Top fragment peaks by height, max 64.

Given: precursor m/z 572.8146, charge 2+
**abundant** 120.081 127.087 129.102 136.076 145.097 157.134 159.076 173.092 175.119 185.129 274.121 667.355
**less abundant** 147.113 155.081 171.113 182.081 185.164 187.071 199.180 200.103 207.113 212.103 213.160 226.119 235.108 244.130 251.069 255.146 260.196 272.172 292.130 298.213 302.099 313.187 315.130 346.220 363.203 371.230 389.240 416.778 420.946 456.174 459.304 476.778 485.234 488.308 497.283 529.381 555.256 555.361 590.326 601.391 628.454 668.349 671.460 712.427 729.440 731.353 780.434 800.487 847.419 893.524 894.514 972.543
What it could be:
1. ATGDAQLVELK: very strong, 99%
Formula: C49H85N13O18
Share of listed intensity explained: 29%
Cleavages seen: 7 of 10
Source protein: protein-tyrosine-phosphatase (PTSG_01317, F2TZZ9)
Protein's organism: Salpingoeca rosetta
Neutral mass: 1143.615 Da
Peaks accounted for: 145.097: a2; 129.102: y1-H2O; 173.092: b2; 972.543: y9; 260.196: y2; 488.308: y4; 601.391: y5; 371.230: y3-H2O; 155.081: b2-H2O; 389.240: y3; 800.487: y7; 147.113: y1; 712.427: y6-NH3; 212.103: b3-H2O; 313.187: internal AQL; 315.130: internal DAQ

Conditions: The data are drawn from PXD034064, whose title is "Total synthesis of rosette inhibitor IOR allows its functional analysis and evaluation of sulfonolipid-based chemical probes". Digested with trypsin.